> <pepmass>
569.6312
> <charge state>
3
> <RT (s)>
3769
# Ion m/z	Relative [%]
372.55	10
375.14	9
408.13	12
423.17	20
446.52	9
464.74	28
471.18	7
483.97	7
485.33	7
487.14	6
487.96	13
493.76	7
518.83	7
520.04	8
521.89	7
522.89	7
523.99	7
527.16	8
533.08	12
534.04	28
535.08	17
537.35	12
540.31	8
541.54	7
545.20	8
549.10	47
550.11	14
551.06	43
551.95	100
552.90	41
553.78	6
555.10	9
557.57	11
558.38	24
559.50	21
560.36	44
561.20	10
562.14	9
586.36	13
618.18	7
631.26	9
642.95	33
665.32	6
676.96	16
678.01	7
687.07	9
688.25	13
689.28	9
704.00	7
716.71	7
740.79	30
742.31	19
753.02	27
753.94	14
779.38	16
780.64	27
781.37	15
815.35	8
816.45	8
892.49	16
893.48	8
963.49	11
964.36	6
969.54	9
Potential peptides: {"KAN[Deamidated]GQMLAINEIFEK": "80%", "KANGQ[Deamidated]MLAINEIFEK": "5%", "something else": "15%"}
Measured neutral mass: 1705.872 Da
Ion assignments, assuming the first:
  408.13 b8++
  423.17 y3
  464.74 b9++
  521.89 b10++
  586.36 b11++
  631.26 b6
  642.95 b12++
  665.32 y5
  779.38 y6
  815.35 b8
  892.49 y7
  893.48 y7 13C
  963.49 y8
  964.36 y8 13C

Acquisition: The protease used was trypsin. Fragmentation was done with CID. Fragment m/z values are accurate only to about 0.5.